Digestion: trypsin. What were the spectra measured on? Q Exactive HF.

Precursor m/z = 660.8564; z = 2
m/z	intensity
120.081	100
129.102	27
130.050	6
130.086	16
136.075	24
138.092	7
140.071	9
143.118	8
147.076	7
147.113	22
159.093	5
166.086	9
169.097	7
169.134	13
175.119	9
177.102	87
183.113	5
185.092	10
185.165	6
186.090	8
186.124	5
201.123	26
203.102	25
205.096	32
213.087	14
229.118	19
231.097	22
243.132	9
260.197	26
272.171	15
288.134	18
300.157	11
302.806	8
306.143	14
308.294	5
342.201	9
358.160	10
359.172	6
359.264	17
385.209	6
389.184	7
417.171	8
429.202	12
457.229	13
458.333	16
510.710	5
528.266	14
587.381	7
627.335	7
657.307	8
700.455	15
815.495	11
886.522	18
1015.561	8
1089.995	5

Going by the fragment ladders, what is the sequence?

The precursor m/z of 660.8564 at charge 2+ translates to a neutral mass of 1319.698 Da.

y series, C-terminal end first, starting from the mass of water plus a proton (19.018):
y1 147.113: +128.095 = K
y2 260.197: +113.084 = L/I
y3 359.264: +99.067 = V
y4 458.333: +99.069 = V
y5 587.381: +129.048 = E
y6 700.455: +113.074 = L/I
y7 815.495: +115.040 = D
y8 886.522: +71.027 = A
y9 1015.561: +129.039 = E
Delta (MH+ - last y): 305.14 = an unresolved gap

b series (read from the N-terminus; start 1.007, a proton):
b2 205.096: +204.089 = tentatively F + G, order unknown
b3 306.143: +101.047 = T

That gives [204.089 Da]TEADLEVVLK; these steps do not settle the rest. Read L as L or I.

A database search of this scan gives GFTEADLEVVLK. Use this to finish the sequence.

204.089: GF, 204.090 by calculation
Total: 1319.697 Da calculated, 1319.698 Da from the precursor.

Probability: 0.99
What each peak is: imm F (120.081) | y1-H2O (129.102) | y1-NH3 (130.086) | y1 (147.113) | a2 (177.102) | int. DL-CO (201.123) | int. TE-CO (203.102) | b2 (205.096) | int. TE-H2O (213.087) | int. DL (229.118) | int. TE (231.097) | int. LE (243.132) | y2 (260.197) | b3-H2O (288.134) | int. ADL (300.157) | b3 (306.143) | int. LEV (342.201) | int. DLE (358.160) | y3 (359.264) | b4-H2O (417.171) | int. DLEV (457.229) | y4 (458.333) | y5 (587.381) | y6 (700.455) | y7 (815.495) | y8 (886.522) | y9 (1015.561)